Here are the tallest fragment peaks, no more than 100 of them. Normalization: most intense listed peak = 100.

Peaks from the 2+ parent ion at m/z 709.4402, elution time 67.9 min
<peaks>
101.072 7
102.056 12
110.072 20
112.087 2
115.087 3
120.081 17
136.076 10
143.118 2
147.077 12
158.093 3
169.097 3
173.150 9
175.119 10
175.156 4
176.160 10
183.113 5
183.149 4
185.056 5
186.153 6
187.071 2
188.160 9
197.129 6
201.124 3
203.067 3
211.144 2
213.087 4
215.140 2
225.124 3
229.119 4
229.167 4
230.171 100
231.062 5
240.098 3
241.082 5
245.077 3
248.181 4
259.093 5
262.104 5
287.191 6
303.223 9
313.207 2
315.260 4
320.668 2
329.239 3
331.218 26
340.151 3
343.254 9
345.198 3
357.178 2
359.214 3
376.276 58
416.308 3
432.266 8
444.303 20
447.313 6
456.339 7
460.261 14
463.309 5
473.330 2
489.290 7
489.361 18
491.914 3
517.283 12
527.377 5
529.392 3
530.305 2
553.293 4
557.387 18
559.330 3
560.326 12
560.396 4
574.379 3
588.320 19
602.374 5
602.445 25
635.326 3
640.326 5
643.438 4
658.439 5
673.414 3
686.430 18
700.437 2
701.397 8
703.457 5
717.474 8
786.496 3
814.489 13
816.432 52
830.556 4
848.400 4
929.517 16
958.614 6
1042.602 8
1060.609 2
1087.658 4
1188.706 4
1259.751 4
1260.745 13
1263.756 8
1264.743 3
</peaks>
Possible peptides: {"(tmt)-TEGALDLLK(tmt)": "99%"}
Modified residues: a TMT 6/10/11-plex tag on the N-terminus and a TMT 6/10/11-plex tag on K9
Formula: C58[13C]8H114N12[15N]2O19
Share of listed intensity explained: 49%
Bonds covered: 8 of 8
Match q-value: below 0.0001
Protein match: Transcription elongation factor A protein 3 (Tcea3, P23881)
Taxon: Mus musculus
Observed mass: 1416.866 Da
Order not fixed by the main ion series: none
Assignments: 376.276: y1+ | 489.361: y2+ | 602.445: y3+ | 717.474: y4+ | 830.556: y5+ | 958.614: y7+ | 1087.658: y8+ | 331.218: b1+ | 460.261: b2+ | 517.283: b3+ | 588.320: b4+ | 816.432: b6+ | 929.517: b7+ | 1042.602: b8+ | 303.223: a1+ | 432.266: a2+ | 489.290: a3+ | 560.326: a4+ | 700.437: precursor-H2O++ | 357.178: int. GALD | 102.056: imm E | 230.171: cleaved tag

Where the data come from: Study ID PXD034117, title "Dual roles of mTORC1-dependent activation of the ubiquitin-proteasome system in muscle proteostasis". The sample originates from Mus musculus. Experimental condition: material: skeletal muscle. Protease: trypsin. The instrument used was Q Exactive HF.